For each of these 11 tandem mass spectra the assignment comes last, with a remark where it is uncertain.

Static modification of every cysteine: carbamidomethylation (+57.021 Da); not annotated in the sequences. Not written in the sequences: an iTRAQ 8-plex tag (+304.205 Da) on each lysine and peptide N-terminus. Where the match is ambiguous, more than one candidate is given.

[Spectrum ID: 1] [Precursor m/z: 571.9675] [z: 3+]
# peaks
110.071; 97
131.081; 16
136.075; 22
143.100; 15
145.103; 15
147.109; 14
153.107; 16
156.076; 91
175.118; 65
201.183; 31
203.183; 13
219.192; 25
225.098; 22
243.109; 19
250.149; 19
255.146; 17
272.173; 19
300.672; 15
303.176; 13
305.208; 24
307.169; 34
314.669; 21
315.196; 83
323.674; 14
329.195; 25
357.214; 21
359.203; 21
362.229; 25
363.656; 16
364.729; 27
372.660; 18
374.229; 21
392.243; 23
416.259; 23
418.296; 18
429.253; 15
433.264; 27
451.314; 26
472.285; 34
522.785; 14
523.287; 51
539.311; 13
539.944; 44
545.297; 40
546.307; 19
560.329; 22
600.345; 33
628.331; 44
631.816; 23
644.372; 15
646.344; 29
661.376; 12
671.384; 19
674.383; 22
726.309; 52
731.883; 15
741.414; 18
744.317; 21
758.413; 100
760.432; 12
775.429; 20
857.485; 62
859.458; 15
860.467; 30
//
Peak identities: y1 +R at 175.118; y2 +P at 272.173; y3 +S at 359.203; y4 +L at 472.285; y5 +Q at 600.345; y5++ at 300.672; y6 +A at 671.384; y7 +S at 758.413; y8 +V at 857.485; y8++ at 429.253; b4 at 744.317; y2-NH3 at 255.146; b3-H3PO4 at 545.297; b4-H3PO4 at 646.344; b4-H2O at 726.309; precursor-H3PO4+++ at 539.311
Sequence: S[Phospho]GNTLVSAQLSPR
ID confidence: 0.99
Precursor mass error: +2.4 ppm | Bond coverage: 9 of 12

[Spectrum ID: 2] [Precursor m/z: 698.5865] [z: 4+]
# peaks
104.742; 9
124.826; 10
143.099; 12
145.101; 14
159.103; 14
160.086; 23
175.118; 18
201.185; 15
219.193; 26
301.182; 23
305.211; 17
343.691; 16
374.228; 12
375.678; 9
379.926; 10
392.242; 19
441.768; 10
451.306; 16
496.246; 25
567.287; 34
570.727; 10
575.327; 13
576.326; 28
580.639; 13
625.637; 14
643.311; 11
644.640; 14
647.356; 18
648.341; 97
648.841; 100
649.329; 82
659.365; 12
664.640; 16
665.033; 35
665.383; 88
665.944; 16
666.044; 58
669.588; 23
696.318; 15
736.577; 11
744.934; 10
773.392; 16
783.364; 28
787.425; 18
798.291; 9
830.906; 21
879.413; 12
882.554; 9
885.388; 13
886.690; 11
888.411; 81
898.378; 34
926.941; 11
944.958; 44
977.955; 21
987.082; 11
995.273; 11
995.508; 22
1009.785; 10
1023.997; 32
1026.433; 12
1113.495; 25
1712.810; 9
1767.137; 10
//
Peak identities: y1 +R at 175.118; y4 +SAY at 496.246; y5 +A at 567.287; y6 +E at 696.318; y7 +S at 783.364; y8 +D at 898.378; y9 +Q at 1026.433; y10 +S at 1113.495; y11++ +K at 773.392; y12++ +D at 830.906; y13++ +D at 888.411; y14++ +I at 944.958; y16++ +GT at 1023.997; b1 +S at 392.242; y13-H2O++ at 879.413; b3-H3PO4 at 576.326; b4-H3PO4 at 647.356; b6-H2O at 885.388; whole tag at 305.211
Sequence: ST[Phospho]TAGTIDDKSQDSEASAYR
ID confidence: 0.45
Competing matches: STT[Phospho]AGTIDDKSQDSEASAYR - 0.35; STTAGT[Phospho]IDDKSQDSEASAYR - 0.10

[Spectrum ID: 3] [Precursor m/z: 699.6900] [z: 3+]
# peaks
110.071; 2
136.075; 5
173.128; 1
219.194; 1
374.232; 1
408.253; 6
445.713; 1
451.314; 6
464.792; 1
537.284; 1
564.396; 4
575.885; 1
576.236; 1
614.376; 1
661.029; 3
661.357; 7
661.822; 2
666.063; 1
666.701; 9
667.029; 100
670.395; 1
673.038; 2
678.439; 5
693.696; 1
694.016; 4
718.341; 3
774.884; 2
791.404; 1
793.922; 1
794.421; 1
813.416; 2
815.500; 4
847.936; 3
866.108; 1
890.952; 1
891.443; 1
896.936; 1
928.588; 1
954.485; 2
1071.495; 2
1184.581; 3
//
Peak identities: y1 +K at 451.314; y2 +L at 564.396; y3 +N at 678.439; y4 +H at 815.500; y4++ at 408.253; y5 +I at 928.588; y5++ at 464.792; y8++ +FTY at 670.395; y11++ +GND at 813.416; b7-H3PO4 at 1071.495; b8-H3PO4 at 1184.581; b10-H3PO4++ at 718.341; b11-H3PO4++ at 774.884; precursor-H3PO4+++ at 667.029; precursor-H2O+++ at 693.696; precursor-NH3+++ at 694.016; Imm-H at 110.071; Imm-Y at 136.075
Sequence: S[Phospho]GNDFTYIHNLK
ID confidence: 0.75
Competing matches: SGNDFT[Phospho]YIHNLK - 0.20

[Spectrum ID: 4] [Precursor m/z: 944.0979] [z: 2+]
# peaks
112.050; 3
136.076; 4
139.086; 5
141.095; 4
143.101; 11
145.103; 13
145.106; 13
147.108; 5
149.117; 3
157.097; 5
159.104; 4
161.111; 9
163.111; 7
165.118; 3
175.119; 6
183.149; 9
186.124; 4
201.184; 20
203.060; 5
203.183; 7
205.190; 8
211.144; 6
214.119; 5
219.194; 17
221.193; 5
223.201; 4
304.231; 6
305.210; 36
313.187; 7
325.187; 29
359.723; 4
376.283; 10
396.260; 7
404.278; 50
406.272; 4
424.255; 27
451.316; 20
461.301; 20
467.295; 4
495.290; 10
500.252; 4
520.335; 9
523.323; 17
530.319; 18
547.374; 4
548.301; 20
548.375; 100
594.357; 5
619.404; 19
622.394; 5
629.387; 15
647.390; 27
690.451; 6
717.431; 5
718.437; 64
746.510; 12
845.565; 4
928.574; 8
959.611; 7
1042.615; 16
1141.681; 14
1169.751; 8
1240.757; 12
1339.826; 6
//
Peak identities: y1 +K at 451.316; y2 +P at 548.375; y4 +VV at 746.510; y5 +V at 845.565; y6 +N at 959.611; y8 +PI at 1169.751; b1 +V at 404.278; b2 +G at 461.301; b4 +SV at 647.390; b5 +A at 718.437; b7 +PI at 928.574; b8 +N at 1042.615; b9 +V at 1141.681; b10 +V at 1240.757; b11 +V at 1339.826; b3-H2O at 530.319; b4-H2O at 629.387; a1 at 376.283; a3 at 520.335; a4 at 619.404; int PI-CO at 183.149; int NV-CO at 186.124; int PI at 211.144; int NV at 214.119; int NVV at 313.187; int PIN at 325.187; int PINV at 424.255; int PINVV at 523.323; int PINVVV at 622.394; whole tag at 305.210
Sequence: VGSVAPINVVVPK
ID confidence: 0.99
Precursor mass error: -0.1 ppm | Bond coverage: 10 of 12 | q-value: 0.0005

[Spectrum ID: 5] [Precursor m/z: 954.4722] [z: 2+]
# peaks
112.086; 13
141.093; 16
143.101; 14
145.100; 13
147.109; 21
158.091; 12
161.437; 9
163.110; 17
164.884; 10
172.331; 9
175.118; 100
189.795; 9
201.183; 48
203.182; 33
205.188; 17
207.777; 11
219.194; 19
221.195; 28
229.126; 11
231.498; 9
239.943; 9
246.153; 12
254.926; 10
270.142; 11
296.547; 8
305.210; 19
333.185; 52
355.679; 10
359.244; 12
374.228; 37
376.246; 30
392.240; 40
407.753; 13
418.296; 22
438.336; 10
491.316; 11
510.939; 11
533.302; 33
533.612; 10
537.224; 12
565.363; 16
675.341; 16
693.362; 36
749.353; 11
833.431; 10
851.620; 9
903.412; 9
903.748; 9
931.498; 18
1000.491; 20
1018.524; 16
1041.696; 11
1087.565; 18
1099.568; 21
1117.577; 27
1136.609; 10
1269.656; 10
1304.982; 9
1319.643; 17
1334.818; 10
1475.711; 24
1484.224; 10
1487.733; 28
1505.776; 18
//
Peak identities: y1 +R at 175.118; y2 +A at 246.153; y3 +L at 359.244; y5 +SS at 533.302; b1 +S at 392.240; b2 +V at 491.316; b4 +SD at 693.362; y1-NH3 at 158.091; y2-NH3 at 229.126; y9-H2O at 931.498; y10-H3PO4 at 1018.524; y11-H3PO4 at 1117.577; y13-H3PO4 at 1319.643; Imm-R-NH3 at 112.086; whole tag at 305.210
Sequence: SVSDVS[Phospho]SLSESSLAR
ID confidence: 0.55
Competing matches: SVSDVSS[Phospho]LSESSLAR - 0.30; SVSDVSSLS[Phospho]ESSLAR - 0.15

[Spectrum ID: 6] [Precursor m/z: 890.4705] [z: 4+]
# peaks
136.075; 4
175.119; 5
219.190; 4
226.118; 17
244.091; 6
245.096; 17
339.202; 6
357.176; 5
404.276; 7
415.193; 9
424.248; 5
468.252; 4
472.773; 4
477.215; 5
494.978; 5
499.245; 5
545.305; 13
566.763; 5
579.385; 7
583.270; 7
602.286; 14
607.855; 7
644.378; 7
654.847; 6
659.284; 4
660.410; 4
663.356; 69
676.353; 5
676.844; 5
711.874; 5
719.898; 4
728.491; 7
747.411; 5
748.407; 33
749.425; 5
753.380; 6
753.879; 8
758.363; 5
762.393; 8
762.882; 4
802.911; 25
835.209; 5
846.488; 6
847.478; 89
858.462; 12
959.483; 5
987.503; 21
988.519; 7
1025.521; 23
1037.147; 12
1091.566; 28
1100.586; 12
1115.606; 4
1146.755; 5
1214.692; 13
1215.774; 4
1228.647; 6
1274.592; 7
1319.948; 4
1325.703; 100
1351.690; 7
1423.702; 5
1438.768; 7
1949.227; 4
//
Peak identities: y1 +R at 175.119; y5 at 545.305; y6 +V at 644.378; y8 +DV at 858.462; y9 +E at 987.503; y10 +L at 1100.586; y11 +Q at 1228.647; y12 +P at 1325.703; y12++ at 663.356; y13 +L at 1438.768; y13++ at 719.898; b1 +V at 404.276; b5 at 748.407; b6 +V at 847.478; b8 +PM[Oxidation] at 1091.566; b10 +PY at 1351.690; y12-NH3++ at 654.847; int PQ at 226.118; int EN at 244.091; int PM[Oxidation] at 245.096; int LPQ at 339.202; int LEN at 357.176; int PQLED at 583.270; Imm-Y at 136.075
Sequence: VTGADVPM[Oxidation]PYATVLENAALPQLEDVVAAVER
ID confidence: 0.90
Precursor mass error: -1.8 ppm | Bond coverage: 14 of 30 | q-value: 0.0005

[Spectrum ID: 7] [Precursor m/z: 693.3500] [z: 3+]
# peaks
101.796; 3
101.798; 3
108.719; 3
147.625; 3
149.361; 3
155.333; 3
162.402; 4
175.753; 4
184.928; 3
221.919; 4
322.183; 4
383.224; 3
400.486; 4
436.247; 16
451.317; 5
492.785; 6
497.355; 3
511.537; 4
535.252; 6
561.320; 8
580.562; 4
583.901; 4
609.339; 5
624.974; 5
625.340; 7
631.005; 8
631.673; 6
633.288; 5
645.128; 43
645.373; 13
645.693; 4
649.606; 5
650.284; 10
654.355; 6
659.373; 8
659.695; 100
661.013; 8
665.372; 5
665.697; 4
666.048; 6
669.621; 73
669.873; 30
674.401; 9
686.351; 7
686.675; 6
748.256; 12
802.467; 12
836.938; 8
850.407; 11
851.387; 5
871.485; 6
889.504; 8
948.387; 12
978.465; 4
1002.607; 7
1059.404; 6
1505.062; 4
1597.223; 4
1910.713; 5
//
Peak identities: y2 +FR at 322.183; y6 at 748.256; y8 +SI at 948.387; b2 +QQ at 561.320; b3 +L at 674.401; b4 +Q at 802.467; b5 +S at 889.504; b6 +L at 1002.607; y5-H3PO4 at 535.252; y6-H3PO4 at 650.284; y8-H3PO4 at 850.407; y9-H3PO4 at 978.465; y9-NH3 at 1059.404; b5-H2O at 871.485
Sequence: QQLQSLQSIDS[Phospho]GSFR
ID confidence: 0.50
Competing matches: QQLQSLQSIDSGS[Phospho]FR - 0.40

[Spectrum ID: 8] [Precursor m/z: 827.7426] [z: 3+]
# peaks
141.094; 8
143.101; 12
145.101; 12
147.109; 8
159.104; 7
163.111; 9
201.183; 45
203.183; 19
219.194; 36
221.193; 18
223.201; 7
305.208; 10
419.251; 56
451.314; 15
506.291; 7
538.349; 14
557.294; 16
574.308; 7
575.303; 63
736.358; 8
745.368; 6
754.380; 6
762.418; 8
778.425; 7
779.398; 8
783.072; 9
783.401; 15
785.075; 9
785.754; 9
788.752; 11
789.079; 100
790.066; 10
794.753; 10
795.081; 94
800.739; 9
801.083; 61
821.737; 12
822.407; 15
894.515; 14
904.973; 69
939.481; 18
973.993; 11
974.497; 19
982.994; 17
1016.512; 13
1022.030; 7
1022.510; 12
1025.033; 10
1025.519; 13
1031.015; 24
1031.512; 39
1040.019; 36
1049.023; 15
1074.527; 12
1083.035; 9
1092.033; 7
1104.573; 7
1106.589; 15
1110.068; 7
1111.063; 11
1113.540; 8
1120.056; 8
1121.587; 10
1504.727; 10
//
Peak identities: y1 +K at 451.314; y2 +S at 538.349; y5 +ENL at 894.515; y7 +PD at 1106.589; y10++ +FNR at 762.418; y13++ +PST at 904.973; b1 +N at 419.251; b2 +S at 506.291; y14-H3PO4++ at 939.481; y15-H3PO4++ at 982.994; b3-H3PO4 at 575.303; b11-H3PO4++ at 745.368; precursor-H3PO4+++ at 795.081; precursor-H2O+++ at 821.737
Sequence: NSS[Phospho]PSTFNRPDENLSK
ID confidence: 0.98
Precursor mass error: -4.0 ppm | Bond coverage: 8 of 15 | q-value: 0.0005

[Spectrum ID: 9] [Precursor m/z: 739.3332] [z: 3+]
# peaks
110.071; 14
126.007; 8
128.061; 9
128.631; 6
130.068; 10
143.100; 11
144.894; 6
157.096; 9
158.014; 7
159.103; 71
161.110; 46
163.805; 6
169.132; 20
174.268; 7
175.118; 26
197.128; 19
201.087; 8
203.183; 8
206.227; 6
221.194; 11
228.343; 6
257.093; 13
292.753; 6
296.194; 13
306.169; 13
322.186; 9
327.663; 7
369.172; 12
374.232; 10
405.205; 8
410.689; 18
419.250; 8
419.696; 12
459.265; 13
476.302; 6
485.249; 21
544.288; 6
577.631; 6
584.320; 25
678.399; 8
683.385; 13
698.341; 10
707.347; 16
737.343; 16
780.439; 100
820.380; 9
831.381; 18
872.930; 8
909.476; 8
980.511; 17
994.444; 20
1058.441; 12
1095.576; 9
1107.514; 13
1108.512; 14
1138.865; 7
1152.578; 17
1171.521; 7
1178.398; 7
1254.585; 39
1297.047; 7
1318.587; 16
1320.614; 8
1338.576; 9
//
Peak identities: y1 +R at 175.118; y2 +F at 322.186; y3 +Y at 485.249; y4 +V at 584.320; y5 +V at 683.385; y6 +P at 780.439; y7 +E at 909.476; y8 +A at 980.511; y10 +GD at 1152.578; b4-H3PO4 at 737.343; b10-H3PO4 at 1338.576; int PVV at 296.194
Sequence: S[Phospho]M[Oxidation]SETQGDAEPVVYFR
ID confidence: 0.70
Competing matches: SM[Oxidation]S[Phospho]ETQGDAEPVVYFR - 0.30

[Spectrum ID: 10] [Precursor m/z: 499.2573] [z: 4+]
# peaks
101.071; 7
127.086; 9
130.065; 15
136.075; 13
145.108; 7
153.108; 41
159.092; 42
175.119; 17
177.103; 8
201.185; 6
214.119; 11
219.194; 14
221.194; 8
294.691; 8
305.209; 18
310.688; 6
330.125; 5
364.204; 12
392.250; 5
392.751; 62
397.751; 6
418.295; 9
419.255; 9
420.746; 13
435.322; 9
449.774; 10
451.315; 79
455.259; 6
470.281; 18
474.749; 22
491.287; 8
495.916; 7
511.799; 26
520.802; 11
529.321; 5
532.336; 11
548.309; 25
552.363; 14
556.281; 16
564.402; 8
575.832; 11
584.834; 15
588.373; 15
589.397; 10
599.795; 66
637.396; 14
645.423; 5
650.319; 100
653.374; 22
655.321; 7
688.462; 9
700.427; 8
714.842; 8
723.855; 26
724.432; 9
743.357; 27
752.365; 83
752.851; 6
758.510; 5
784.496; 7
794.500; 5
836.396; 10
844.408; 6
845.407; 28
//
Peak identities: y1 +R at 175.119; y7++ at 474.749; y8++ +Y at 556.281; y9++ +S at 599.795; y10++ +T at 650.319; y11++ +F at 723.855; y12++ +G at 752.365; b1 +W at 491.287; b2 +G at 548.309; y11-H2O++ at 714.842; y12-H2O++ at 743.357; Imm-Y at 136.075; Imm-W at 159.092
Sequence: WGFTSYPREEYVR
ID confidence: 0.99
Precursor mass error: +0.0 ppm | Bond coverage: 7 of 12 | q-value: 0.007

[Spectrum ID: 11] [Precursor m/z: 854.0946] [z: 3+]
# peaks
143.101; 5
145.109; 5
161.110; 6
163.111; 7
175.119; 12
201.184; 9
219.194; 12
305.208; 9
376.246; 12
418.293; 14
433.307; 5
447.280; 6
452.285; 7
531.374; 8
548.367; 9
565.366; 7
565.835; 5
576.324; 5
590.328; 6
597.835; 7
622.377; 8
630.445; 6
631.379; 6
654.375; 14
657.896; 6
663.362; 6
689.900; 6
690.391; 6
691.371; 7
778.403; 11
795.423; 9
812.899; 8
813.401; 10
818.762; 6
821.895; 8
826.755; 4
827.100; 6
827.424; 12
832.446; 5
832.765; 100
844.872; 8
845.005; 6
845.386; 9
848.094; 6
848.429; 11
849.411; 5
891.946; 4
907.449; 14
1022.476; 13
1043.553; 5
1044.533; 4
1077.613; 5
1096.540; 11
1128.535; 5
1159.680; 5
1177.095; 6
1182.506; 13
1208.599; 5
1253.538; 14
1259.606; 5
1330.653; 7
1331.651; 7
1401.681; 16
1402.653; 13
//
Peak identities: y1 +R at 175.119; y6 at 590.328; y7 +T at 691.371; y8 +S at 778.403; y9 +E at 907.449; y10 +D at 1022.476; y11 +C at 1182.506; y12 +A at 1253.538; b8++ at 597.835; b9++ +L at 654.375; b10++ +A at 689.900; b12++ +CD at 827.424; b13++ +E at 891.946; b3-NH3 at 690.391; precursor-CH4SO+++ at 832.765; precursor-H2O+++ at 848.094; precursor-NH3+++ at 848.429
Sequence: M[Oxidation]VRPGYGLLACDESTGTVGTR
ID confidence: 0.90
Precursor mass error: -4.2 ppm | Bond coverage: 9 of 20 | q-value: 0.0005

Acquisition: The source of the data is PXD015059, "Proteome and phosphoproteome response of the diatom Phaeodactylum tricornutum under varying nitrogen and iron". The biological source of the sample is Phaeodactylum tricornutum. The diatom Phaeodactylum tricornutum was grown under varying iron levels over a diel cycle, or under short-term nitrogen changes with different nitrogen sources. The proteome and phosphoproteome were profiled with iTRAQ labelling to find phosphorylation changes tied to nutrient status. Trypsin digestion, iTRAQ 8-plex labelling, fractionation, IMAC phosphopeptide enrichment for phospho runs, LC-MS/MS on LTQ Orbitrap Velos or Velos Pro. Proteins were proteolysed with trypsin. What were the spectra measured on? LTQ Orbitrap Velos.